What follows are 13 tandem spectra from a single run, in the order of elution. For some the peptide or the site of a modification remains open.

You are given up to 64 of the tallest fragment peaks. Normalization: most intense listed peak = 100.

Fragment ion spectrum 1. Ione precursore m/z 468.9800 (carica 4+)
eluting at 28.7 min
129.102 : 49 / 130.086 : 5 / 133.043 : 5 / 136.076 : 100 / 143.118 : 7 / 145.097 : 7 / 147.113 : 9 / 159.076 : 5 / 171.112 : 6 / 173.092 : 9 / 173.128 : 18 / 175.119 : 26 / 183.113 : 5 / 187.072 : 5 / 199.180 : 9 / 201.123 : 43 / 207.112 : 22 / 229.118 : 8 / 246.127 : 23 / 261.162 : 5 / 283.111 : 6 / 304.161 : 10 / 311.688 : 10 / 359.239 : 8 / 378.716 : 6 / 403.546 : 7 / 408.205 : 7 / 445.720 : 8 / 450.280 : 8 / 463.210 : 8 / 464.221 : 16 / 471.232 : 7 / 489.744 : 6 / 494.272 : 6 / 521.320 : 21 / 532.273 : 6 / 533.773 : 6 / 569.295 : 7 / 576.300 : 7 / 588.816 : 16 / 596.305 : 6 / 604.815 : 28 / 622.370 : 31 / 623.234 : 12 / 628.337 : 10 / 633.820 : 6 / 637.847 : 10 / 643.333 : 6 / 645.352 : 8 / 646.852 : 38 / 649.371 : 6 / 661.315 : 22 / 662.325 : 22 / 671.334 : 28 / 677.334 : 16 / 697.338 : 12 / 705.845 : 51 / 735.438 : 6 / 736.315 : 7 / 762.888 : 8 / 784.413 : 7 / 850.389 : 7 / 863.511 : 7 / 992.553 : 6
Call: YADLSDAANRNH[Carbamidomethyl]EALR
Reliability: 0.35
Peak labels:
immonium Y: 136.076
y1+: 175.119
a2+: 207.112
y3+: 359.239
y10+++: 403.546
b4+: 463.210
y8++: 533.773
y9++: 569.295
y10-NH3++: 596.305
y10++: 604.815
y11++: 662.325
y12-NH3++: 697.338
y12++: 705.845
b7+: 736.315

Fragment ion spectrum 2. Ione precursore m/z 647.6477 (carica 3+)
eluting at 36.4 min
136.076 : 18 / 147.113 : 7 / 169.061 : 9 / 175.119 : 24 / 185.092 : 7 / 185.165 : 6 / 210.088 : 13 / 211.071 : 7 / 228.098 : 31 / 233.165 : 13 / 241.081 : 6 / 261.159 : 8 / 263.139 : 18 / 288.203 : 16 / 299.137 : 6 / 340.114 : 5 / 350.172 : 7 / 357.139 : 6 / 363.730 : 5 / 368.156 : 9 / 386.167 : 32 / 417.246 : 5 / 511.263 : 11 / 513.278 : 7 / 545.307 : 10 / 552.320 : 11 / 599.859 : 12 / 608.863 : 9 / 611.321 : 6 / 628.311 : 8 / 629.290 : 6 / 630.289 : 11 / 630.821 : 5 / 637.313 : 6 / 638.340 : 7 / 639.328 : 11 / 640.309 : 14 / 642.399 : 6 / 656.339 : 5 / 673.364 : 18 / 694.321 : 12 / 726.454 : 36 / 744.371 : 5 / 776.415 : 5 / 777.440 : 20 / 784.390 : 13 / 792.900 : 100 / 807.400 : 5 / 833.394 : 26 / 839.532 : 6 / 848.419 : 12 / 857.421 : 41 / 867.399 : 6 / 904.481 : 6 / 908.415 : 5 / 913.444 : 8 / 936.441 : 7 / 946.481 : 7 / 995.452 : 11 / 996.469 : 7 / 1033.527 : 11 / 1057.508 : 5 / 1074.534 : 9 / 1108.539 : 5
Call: [Acetyl]-GQEPARADQLC[Carbamidomethyl]QQELR
Reliability: 0.75
Peak labels:
y1+: 175.119
b2-H2O+: 210.088
b2-NH3+: 211.071
b2+: 228.098
y2+: 288.203
b3-NH3+: 340.114
b3+: 357.139
int QQE-H2O: 368.156
int QQE: 386.167
y3+: 417.246
int PARAD: 511.263
y4+: 545.307
y5-NH3+: 656.339
y5+: 673.364
y12++: 744.371
y13-NH3++: 784.390
y13++: 792.900
y6+: 833.394
y14-H2O++: 848.419
y14++: 857.421
b8+: 867.399
y7+: 946.481
b9+: 995.452
y8-NH3+: 1057.508
y8+: 1074.534
b10+: 1108.539

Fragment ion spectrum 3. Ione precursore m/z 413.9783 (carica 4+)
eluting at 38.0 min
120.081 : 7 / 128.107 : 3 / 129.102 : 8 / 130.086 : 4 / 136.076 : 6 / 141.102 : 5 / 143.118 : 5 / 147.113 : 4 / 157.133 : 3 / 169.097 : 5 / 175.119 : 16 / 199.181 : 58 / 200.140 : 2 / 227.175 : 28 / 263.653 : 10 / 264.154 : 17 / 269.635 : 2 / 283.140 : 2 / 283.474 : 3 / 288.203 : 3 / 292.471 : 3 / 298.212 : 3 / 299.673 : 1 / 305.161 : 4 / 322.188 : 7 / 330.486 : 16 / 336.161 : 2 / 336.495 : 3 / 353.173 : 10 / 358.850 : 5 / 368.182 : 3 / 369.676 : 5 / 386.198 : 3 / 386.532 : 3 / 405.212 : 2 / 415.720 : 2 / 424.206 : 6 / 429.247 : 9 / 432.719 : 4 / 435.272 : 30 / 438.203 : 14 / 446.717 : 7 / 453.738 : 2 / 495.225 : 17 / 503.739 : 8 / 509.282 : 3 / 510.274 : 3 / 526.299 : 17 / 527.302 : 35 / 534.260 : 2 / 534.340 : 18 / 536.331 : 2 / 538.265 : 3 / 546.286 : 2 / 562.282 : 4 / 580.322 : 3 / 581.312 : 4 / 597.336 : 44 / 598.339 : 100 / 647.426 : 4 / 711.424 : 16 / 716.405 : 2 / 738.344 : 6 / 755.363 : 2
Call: [Delta:H(2)C(2)]-KREDAEHNLVLFR
Reliability: 0.25
Peak labels:
immonium F: 120.081
y1+: 175.119
b4-NH3++: 269.635
y2-NH3+: 305.161
y2+: 322.188
b8+++: 336.161
b8+++ isotope: 336.495
b6-NH3++: 369.676
y10+++: 405.212
y3+: 435.272
b7-NH3++: 438.203
b7++: 446.717
b8-NH3++: 495.225
b8++: 503.739
y4+: 534.340
b4-NH3+: 538.265
y5+: 647.426
b6-NH3+: 738.344
b6+: 755.363

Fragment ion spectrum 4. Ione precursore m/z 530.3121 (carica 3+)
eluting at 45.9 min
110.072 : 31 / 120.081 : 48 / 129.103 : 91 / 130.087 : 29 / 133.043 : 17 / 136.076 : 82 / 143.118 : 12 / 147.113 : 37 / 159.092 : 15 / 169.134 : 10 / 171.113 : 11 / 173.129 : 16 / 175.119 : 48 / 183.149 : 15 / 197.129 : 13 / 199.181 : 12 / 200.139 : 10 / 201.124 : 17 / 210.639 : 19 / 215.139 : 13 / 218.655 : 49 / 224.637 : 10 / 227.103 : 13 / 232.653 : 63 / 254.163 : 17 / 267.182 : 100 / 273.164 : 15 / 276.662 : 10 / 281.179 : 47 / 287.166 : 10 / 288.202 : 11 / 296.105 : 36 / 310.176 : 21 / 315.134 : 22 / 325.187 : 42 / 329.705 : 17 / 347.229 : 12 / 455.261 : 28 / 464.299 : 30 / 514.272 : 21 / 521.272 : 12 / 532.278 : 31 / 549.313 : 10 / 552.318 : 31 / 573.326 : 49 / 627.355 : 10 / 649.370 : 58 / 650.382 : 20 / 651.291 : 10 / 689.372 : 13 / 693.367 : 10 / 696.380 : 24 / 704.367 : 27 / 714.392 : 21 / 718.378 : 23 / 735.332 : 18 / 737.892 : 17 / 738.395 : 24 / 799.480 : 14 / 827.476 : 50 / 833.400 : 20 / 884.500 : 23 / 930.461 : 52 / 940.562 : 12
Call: TAR[Methyl]GGGLSLLPPPPGGK
Reliability: 0.80
Peak labels:
y1-H2O+: 129.103
y1-NH3+: 130.087
y1+: 147.113
y6++: 276.662
y7++: 325.187
y5+: 455.261
b6+: 514.272
y6+: 552.318
b7+: 627.355
y7+: 649.370
b8-H2O+: 696.380
b8+: 714.392
a9+: 799.480
b9+: 827.476
b10+: 940.562

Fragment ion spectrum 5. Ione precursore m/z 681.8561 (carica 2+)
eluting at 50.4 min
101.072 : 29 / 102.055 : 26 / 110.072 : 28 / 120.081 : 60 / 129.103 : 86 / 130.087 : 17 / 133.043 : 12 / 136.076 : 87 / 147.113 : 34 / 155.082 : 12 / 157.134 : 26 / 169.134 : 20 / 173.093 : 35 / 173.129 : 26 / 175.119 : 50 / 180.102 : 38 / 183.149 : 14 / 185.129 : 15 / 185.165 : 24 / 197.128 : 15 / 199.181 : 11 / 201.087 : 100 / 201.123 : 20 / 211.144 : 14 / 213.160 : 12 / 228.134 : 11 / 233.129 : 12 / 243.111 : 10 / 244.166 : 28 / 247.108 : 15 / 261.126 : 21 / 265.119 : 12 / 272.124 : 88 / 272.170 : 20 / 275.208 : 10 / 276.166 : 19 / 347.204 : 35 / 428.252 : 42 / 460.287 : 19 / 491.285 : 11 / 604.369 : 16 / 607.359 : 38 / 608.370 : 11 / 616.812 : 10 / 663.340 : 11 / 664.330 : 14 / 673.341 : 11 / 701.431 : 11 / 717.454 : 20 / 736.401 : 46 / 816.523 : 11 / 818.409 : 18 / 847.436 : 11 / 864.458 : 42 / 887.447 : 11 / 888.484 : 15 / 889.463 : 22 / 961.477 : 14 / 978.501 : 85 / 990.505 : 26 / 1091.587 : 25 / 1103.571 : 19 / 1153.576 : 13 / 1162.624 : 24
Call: AEALNQEFLATR
Reliability: 0.99
Monoisotopic mass: 1361.6939 Da; Bonds covered: 10 of 11
Peak labels:
immonium Q: 101.072
immonium E: 102.055
immonium F: 120.081
int AL-CO: 157.134
a2+: 173.093
y1+: 175.119
int AL: 185.129
b2+: 201.087
int LN: 228.134
int NQ: 243.111
b3+: 272.124
y2+: 276.166
y3+: 347.204
y4+: 460.287
y5+: 607.359
prec-NH3++: 673.341
y6+: 736.401
y7-NH3+: 847.436
y7+: 864.458
y8-NH3+: 961.477
y8+: 978.501
y9+: 1091.587
y10+: 1162.624

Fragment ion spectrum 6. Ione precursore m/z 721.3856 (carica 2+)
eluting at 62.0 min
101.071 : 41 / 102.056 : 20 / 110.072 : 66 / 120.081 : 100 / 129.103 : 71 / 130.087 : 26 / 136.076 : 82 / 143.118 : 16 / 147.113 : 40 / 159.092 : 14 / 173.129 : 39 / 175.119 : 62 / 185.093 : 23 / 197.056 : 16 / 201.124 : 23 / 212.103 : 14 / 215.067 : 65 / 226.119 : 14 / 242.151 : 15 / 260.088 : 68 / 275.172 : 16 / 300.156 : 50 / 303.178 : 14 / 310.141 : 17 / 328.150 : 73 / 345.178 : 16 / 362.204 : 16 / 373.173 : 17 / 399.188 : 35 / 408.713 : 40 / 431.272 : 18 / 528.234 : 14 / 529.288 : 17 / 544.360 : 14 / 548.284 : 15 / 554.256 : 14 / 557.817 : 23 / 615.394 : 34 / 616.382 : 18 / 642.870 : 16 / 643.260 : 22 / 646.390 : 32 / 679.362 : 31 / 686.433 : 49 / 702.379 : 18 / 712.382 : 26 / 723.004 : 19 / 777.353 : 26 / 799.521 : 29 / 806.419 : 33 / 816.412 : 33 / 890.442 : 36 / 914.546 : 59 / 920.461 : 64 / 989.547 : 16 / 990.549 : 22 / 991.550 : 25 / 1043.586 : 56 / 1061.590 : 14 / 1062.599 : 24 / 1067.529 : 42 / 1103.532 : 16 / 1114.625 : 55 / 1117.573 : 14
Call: [Acetyl]-DGLAEDLAALKQR
Reliability: 0.85
Monoisotopic mass: 1440.7573 Da; Bonds covered: 12 of 12
Peak labels:
immonium Q: 101.071
immonium E: 102.056
y1+: 175.119
b2-H2O+: 197.056
b2+: 215.067
int GLA: 242.151
a3+: 300.156
y2+: 303.178
b3-H2O+: 310.141
b3+: 328.150
b4+: 399.188
y3+: 431.272
b5+: 528.234
y4+: 544.360
y10++: 557.817
y5+: 615.394
y12++: 642.870
b6+: 643.260
y6+: 686.433
prec-H2O++: 712.382
y7+: 799.521
y8+: 914.546
y9+: 1043.586
y10+: 1114.625

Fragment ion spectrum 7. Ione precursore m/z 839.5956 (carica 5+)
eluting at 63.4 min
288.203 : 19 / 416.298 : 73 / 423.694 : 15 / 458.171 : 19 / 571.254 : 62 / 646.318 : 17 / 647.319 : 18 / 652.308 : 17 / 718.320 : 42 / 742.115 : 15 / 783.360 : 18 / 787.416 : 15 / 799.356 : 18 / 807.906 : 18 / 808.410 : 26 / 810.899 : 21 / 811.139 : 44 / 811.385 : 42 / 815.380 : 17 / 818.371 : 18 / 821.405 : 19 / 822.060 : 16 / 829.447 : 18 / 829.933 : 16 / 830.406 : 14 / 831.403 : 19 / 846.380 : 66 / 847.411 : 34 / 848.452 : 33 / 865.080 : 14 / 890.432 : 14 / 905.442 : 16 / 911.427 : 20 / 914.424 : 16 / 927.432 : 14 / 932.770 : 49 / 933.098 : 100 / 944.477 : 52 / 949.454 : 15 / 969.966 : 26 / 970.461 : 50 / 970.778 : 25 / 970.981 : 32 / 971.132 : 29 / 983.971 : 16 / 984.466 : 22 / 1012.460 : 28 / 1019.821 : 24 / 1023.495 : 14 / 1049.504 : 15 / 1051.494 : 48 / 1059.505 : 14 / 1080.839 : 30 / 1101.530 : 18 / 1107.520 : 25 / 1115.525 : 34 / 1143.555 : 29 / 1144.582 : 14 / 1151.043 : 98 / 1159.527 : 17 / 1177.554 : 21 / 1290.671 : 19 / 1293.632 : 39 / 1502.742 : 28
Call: C[Carbamidomethyl]LGSLFSM[Oxidation]LHQAC[Carbamidomethyl]RNVAQYNANHPDFPMQIEQLER with an M+3 precursor
Reliability: 0.40
Alternatives: C[Carbamidomethyl]LGSLFSM[Oxidation]LHQAC[Carbamidomethyl]RN[Deamidated]VAQYNANHPDFPMQIEQLER with an M+2 precursor (0.15)
A deamidated peptide is hard to tell from a heavier isotope of the unmodified one.
Peak labels (best match):
y13-H2O++: 811.385
y16++: 969.966
y16++ isotope: 970.461
y17++: 1051.494
y18++: 1115.525
y19++: 1151.043
y10+: 1290.671
y12+: 1502.742

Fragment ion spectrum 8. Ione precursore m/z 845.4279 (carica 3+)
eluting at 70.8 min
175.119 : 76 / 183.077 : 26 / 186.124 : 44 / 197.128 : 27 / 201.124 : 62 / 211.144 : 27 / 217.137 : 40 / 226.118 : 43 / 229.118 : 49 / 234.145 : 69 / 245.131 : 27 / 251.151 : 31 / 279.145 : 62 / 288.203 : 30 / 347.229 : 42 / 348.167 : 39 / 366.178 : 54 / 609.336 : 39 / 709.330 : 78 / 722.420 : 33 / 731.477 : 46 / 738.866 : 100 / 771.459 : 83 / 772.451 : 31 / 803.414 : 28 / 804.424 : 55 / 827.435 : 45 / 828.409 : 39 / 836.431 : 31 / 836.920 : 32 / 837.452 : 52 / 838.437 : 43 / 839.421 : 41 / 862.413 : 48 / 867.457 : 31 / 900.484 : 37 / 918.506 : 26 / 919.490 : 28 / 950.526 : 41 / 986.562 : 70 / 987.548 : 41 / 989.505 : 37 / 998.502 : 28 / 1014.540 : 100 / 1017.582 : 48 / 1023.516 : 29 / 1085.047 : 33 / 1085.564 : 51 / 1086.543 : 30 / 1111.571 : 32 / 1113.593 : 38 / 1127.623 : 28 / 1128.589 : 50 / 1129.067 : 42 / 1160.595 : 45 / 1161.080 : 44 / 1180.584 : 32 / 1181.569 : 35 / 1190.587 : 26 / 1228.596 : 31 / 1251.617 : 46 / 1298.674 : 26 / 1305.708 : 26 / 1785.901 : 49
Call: [Formyl]-HISPSAKPFENGQYLDIYGITR
Reliability: 0.20
Alternatives: HIS[Formyl]PSAKPFENGQYLDIYGITR (0.15)
Localization is not certain.
Peak labels (best match):
y1+: 175.119
y3-H2O++: 186.124
a2+: 251.151
b2+: 279.145
b3-H2O+: 348.167
b3+: 366.178
y5+: 609.336
y6+: 722.420
y7+: 837.452
prec-H2O+++: 839.421
y8+: 950.526
y19++: 1085.047
y9+: 1113.593
b21++: 1180.584
y11+: 1298.674

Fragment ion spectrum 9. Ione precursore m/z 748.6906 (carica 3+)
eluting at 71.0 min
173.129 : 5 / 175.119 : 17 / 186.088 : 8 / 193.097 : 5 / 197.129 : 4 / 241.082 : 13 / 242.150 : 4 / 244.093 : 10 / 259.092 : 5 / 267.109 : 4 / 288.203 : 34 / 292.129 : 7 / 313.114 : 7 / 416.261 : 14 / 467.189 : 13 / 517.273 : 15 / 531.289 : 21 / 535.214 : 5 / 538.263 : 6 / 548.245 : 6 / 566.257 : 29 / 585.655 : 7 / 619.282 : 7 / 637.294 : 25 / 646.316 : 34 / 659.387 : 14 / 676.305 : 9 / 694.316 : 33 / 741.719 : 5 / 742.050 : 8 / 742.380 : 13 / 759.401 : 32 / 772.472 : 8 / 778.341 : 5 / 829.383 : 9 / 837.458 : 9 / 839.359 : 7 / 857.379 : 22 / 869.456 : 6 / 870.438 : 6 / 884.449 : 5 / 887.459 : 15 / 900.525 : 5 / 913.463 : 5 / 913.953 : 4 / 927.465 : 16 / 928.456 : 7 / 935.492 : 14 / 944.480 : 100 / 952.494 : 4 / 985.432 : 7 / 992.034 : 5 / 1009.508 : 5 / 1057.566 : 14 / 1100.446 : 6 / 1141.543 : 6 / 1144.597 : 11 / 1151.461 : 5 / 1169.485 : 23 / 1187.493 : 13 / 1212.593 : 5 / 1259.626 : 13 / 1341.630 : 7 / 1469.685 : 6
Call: [Acetyl]-HSAEVAGYQDSIGQLENDLR
Reliability: 0.85
Monoisotopic mass: 2243.0455 Da; Bonds covered: 16 of 19; Protein's organism: Homo sapiens
Peak labels:
y1+: 175.119
int GQ: 186.088
int QL: 242.150
int QD: 244.093
b2+: 267.109
y2+: 288.203
int YQ: 292.129
b4+: 467.189
y4+: 517.273
a5+: 538.263
b5-H2O+: 548.245
b5+: 566.257
b6-H2O+: 619.282
b6+: 637.294
y5+: 646.316
b7-H2O+: 676.305
b7+: 694.316
y6-NH3+: 742.380
y6+: 759.401
a8+: 829.383
b8+: 857.379
y7-H2O+: 869.456
y7-NH3+: 870.438
y7+: 887.459
y8+: 944.480
b9+: 985.432
y9+: 1057.566
y10+: 1144.597
b11-H2O+: 1169.485
b11+: 1187.493
y11+: 1259.626

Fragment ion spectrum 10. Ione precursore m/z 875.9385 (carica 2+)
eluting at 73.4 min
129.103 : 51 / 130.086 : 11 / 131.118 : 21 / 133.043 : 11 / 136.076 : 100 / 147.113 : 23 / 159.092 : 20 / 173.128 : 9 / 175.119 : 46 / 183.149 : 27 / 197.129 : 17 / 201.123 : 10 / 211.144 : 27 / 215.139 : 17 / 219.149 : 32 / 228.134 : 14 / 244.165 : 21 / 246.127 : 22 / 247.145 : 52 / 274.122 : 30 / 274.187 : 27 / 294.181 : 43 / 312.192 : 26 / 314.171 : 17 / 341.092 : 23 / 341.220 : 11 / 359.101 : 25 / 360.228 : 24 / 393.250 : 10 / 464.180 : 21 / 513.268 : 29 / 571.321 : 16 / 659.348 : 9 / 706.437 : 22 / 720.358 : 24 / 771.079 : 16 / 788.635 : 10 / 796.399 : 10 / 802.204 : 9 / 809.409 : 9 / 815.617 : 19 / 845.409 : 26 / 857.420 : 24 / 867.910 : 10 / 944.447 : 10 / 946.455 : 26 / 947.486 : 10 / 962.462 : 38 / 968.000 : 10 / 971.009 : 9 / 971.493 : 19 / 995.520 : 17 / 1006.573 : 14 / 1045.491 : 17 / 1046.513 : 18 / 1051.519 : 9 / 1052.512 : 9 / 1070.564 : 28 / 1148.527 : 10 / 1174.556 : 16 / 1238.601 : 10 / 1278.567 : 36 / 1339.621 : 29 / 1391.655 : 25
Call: FVLINW[Dioxidation]TGEGVNDVR
Reliability: 0.85
Monoisotopic mass: 1749.8686 Da; Bonds covered: 8 of 14
Peak labels:
immonium W: 159.092
y1+: 175.119
a2+: 219.149
b2+: 247.145
y2+: 274.187
int LIN: 341.220
b3+: 360.228
y6+: 659.348
y8+: 845.409
y9+: 946.455
y11+: 1278.567
y12+: 1391.655

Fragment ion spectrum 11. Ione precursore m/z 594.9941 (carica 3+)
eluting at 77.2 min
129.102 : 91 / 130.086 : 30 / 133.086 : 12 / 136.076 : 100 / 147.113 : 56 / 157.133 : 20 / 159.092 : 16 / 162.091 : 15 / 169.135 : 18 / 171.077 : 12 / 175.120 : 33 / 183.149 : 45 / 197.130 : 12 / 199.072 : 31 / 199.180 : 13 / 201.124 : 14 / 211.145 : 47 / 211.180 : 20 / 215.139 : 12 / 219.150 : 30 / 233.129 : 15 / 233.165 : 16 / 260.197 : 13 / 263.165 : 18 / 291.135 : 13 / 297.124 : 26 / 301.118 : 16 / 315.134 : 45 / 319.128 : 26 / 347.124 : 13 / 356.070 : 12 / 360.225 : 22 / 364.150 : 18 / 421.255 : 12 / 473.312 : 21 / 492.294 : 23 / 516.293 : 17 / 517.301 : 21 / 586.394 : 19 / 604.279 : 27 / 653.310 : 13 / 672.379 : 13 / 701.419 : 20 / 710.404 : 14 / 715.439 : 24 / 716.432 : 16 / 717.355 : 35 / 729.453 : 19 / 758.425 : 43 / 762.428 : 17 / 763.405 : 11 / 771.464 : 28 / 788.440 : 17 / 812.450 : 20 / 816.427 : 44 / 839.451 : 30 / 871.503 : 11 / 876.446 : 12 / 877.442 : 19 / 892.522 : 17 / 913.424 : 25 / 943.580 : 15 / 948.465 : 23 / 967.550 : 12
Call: [Delta:H(2)C(2)]-RYEEIVKEVSTYIK
Reliability: 0.75
Peak labels:
y1-H2O+: 129.102
y1-NH3+: 130.086
immonium Y: 136.076
y1+: 147.113
y2+: 260.197
b4+: 604.279
y6+: 710.404
b5+: 717.355
b6+: 816.427
y7+: 839.451
y8+: 967.550

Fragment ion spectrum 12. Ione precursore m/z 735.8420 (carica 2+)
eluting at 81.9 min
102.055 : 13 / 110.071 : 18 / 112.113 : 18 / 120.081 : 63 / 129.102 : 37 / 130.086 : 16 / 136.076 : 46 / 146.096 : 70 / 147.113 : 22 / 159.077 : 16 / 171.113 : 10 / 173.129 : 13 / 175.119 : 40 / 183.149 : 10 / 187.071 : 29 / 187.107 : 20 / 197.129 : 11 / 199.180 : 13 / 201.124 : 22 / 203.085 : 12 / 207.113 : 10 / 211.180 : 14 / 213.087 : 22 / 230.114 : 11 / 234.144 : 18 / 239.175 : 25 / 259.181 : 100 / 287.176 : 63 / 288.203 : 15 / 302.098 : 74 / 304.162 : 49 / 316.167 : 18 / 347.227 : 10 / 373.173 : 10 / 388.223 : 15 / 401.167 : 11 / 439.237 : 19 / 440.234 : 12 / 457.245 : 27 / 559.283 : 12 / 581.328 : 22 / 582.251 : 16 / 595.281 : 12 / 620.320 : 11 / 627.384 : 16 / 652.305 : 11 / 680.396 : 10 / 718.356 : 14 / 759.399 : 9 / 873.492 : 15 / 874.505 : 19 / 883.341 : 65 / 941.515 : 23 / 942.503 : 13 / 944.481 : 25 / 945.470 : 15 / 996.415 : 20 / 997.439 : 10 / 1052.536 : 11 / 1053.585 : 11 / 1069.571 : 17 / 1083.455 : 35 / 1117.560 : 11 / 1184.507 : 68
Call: [Delta:H(2)C(2)]-IFTSIGEDYDER
Reliability: 0.80
Peak labels:
immonium E: 102.055
a1+: 112.113
immonium F: 120.081
immonium Y: 136.076
int GE-CO: 159.077
int IG: 171.113
int SI-CO: 173.129
y1+: 175.119
int GE: 187.071
int SI: 201.124
a2+: 259.181
b2+: 287.176
int GED: 302.098
y2+: 304.162
b3+: 388.223
b4-H2O+: 457.245
y4+: 582.251
y7+: 883.341
y8+: 996.415
y9+: 1083.455
y10+: 1184.507

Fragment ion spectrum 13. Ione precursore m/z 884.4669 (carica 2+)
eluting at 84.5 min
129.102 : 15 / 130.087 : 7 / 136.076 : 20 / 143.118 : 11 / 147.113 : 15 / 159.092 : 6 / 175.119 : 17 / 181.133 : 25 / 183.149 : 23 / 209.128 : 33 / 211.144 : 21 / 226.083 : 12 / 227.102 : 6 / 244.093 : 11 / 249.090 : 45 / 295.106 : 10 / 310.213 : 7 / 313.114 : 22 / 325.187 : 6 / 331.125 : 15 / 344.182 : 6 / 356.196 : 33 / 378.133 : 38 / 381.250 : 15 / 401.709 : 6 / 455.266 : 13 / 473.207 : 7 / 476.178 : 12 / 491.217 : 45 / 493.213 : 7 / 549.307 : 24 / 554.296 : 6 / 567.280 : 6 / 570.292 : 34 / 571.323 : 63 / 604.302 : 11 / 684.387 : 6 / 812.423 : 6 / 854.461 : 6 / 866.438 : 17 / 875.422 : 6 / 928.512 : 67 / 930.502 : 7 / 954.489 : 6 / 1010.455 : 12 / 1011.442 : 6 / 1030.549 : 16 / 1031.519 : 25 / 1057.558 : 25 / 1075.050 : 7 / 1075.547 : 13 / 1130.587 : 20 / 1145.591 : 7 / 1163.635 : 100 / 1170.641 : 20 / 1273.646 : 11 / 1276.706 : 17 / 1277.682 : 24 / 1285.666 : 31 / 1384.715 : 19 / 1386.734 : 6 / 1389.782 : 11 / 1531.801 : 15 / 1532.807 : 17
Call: M[Oxidation]TELLPLSSVLEQYK with an M+1 precursor
Reliability: 0.85
Monoisotopic mass: 1765.9172 Da; Bonds covered: 6 of 14
Peak labels:
y1-H2O+: 129.102
y1-NH3+: 130.087
immonium Y: 136.076
y1+: 147.113
b2+: 249.090
int TEL: 344.182
b3+: 378.133
b4-H2O+: 473.207
b4+: 491.217
y4+: 567.280
b5+: 604.302
y10+: 1163.635
y11+: 1276.706

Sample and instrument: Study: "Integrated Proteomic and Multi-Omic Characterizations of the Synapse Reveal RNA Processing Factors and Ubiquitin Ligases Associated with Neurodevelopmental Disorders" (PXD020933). Species listed for the study: Homo sapiens and Mus musculus. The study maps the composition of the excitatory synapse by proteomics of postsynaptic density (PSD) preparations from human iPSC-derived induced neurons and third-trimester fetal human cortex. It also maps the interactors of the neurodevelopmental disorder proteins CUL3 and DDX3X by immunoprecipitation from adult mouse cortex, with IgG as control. Sample details: strain: hiPSC-derived induced neurons; material: induced neurons; time: 3 weeks; extract: postsynaptic density fraction. Proteolysis: trypsin. Measured on Q Exactive (HCD).